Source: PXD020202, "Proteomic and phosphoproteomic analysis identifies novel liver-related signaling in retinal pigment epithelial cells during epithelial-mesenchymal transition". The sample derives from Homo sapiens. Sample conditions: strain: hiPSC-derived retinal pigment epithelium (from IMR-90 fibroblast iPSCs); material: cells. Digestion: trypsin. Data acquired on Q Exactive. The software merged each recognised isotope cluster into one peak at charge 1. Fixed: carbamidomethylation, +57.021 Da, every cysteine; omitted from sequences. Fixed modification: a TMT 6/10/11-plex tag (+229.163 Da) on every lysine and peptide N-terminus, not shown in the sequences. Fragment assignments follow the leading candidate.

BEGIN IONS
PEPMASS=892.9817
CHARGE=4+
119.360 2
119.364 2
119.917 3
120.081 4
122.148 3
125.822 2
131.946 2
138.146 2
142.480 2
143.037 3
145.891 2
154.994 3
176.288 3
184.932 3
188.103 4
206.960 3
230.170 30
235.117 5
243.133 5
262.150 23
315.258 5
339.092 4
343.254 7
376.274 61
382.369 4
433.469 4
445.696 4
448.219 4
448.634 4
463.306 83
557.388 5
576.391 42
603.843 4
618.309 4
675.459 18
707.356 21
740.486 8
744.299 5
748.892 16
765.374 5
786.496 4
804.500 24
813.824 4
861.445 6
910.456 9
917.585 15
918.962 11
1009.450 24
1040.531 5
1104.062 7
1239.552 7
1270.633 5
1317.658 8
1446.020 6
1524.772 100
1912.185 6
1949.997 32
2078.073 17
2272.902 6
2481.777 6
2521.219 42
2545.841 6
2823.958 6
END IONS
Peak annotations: 376.274 is y(1) +K; 463.306 is y(2) +S; 576.391 is y(3) +L; 675.459 is y(4) +V; 804.500 is y(5) +E; 917.585 is y(6) +I; 343.254 is b(1) +I; 618.309 is b(3) +CD; 765.374 is b(4) +F; 1009.450 is b(6) +EN(deam); 1524.772 is b(9) +ASK; 918.962 is b(12)++ +PQS; 1949.997 is b(13) +I; 2078.073 is b(14) +Q; 1104.062 is b(15)++ +E; 786.496 is y(5)-H2O; 910.456 is b(12)-NH3++; 2521.219 is b(19)-H2O; 1317.658 is b(20)-H2O++; 315.258 is a(1); 243.133 is internal IE; 120.081 is immonium F; 230.170 is intact tag
Candidate: ICDFEN(deam)ASKPQSIQESTGSIIEVLSK (prob. 0.98)
Explained intensity: 72%; Cleavages seen: 15 of 25; Protein match: Peroxisomal multifunctional enzyme type 2 (HSD17B4, P51659); Location: 276-301; Species: Homo sapiens; Order taken from the database: C2-D3, E5-N6, A7-K9, P10-S12, S16-I20